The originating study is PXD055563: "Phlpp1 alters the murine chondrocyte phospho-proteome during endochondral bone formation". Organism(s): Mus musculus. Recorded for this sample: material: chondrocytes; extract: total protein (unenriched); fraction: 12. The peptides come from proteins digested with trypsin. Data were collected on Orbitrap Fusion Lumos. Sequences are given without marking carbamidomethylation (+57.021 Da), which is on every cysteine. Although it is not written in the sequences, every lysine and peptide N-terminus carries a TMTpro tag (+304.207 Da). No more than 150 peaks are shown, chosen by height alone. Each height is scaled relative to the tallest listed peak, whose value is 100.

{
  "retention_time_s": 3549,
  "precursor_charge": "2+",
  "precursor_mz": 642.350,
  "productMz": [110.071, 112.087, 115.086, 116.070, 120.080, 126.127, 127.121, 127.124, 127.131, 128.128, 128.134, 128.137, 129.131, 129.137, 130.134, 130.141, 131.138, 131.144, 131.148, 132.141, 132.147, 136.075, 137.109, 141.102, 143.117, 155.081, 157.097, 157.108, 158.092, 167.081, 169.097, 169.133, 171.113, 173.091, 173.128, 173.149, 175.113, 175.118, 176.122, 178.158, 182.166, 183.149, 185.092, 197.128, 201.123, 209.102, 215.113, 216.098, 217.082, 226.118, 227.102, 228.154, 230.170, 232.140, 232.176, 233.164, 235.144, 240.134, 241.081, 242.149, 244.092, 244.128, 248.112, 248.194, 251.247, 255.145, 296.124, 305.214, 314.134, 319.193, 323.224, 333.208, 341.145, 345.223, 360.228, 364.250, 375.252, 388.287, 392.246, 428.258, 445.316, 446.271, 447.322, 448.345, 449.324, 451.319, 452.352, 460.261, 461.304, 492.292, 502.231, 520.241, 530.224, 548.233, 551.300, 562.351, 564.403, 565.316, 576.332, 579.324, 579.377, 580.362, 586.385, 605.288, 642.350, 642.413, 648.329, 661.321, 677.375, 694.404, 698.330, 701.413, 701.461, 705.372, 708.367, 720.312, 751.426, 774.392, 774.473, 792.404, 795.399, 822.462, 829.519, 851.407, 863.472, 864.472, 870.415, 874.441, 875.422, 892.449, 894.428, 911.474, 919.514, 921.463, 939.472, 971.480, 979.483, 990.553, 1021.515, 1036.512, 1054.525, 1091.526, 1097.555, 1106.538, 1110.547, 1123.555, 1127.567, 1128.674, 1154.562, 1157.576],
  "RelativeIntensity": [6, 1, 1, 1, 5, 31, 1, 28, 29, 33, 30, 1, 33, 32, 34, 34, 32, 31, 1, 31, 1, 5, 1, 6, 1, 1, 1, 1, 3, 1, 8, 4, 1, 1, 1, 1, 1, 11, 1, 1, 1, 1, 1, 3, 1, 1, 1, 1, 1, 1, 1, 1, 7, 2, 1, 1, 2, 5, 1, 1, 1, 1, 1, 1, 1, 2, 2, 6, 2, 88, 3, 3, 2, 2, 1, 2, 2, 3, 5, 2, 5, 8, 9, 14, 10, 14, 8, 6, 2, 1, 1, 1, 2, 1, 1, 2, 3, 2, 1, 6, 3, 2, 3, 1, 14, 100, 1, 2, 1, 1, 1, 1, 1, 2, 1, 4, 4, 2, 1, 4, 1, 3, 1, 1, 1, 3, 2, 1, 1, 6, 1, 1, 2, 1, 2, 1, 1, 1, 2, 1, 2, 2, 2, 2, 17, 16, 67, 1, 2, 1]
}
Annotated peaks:
175.118: y1
232.140: y2
345.223: y3
492.292: y4
579.324: y5
708.367: y6
795.399: y7
892.449: y8
392.246: b1
576.332: b3
705.372: b4
792.404: b5
939.472: b6
157.108: y1-H2O
158.092: y1-NH3
215.113: y2-NH3
874.441: y8-H2O
875.422: y8-NH3
774.392: b5-H2O
921.463: b6-H2O
364.250: a1
461.304: a2
677.375: a4
911.474: a6
642.350: precursor 2+
112.087: imm(R-NH3)
120.080: imm(F)
305.214: tag ion
126.127: reporter
127.121: reporter
127.124: reporter
127.131: reporter
128.128: reporter
128.134: reporter
128.137: reporter
129.131: reporter
129.137: reporter
130.134: reporter
130.141: reporter
131.138: reporter
131.144: reporter
131.148: reporter
132.141: reporter
132.147: reporter
176.122: y1 isotope
Best hit: SPSESFIGR
Match probability: 0.90
PTMs: only the fixed ones | Elemental formula: C50[13C]7H91N13[15N]2O18 | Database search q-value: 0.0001 | From protein: Serine/threonine-protein kinase D1 (Prkd1, Q62101) | Position in protein: 241-249 | Protein's organism: Mus musculus | Precursor neutral mass: 1282.685 Da | Order not fixed by the main ion series: none